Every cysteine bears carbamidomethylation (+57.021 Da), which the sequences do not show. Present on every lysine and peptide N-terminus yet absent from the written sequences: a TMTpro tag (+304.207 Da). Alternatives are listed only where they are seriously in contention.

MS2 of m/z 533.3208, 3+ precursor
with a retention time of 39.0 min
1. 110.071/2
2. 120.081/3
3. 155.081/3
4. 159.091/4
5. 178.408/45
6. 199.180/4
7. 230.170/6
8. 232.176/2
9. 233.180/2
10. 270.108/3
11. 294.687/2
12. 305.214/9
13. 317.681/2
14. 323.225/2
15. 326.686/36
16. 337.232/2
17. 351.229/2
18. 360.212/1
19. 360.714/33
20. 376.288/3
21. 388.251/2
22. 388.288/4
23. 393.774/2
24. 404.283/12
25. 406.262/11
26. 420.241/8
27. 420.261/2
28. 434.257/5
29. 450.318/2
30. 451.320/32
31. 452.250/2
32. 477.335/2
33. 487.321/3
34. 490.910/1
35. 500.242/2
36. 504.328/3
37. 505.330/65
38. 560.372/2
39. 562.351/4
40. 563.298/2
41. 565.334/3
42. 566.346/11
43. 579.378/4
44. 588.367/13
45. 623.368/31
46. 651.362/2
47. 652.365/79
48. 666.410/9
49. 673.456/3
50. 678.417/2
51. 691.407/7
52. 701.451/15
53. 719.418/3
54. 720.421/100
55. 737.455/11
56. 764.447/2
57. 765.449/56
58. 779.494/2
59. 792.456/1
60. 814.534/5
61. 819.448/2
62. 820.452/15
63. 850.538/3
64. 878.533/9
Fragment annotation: y1+ = 451.320 | y2+ = 566.346 | y3+ = 623.368 | y4+ = 720.421 | y4++ = 360.714 | b1+ = 406.262 | b2+ = 505.330 | b3+ = 652.365 | b4+ = 765.449 | b5+ = 878.533 | b2-H2O+ = 487.321 | b3-CH4SO+ = 588.367 | b4-CH4SO+ = 701.451 | b5-CH4SO+ = 814.534 | a2+ = 477.335 | a4+ = 737.455 | a5+ = 850.538 | internal-PG = 155.081 | internal-PGD = 270.108 | tag ion = 305.214
Suggested sequence: TVM(ox)LIPGDK
How sure: 99%
PTMs: oxidation on M3; Molecular formula: C59[13C]14H126N12[15N]4O20S; Calculated mass: 1596.9406 Da; Mass error: -0.0 ppm; Explained intensity: 69%; Bond coverage: 8 of 8; Protein match: BRCA2 and CDKN1A-interacting protein (BCCIP, Q9P287); Neutral mass: 1596.941 Da; Residues the ladder does not order: none

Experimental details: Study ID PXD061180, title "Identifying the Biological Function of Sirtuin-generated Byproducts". Sample source (organism): Homo sapiens. Recorded for this sample: strain: HCT116; material: cell lysate; extract: soluble fraction after 48-58 °C heat gradient; multiplexed treatments: water control, O-acetyl-ADP-ribose, ADP-ribose, nicotinamide, NAD, AMP (1 mM each). The proteins had been digested by trypsin. Note that the data were acquired on Orbitrap Fusion Lumos with HCD fragmentation.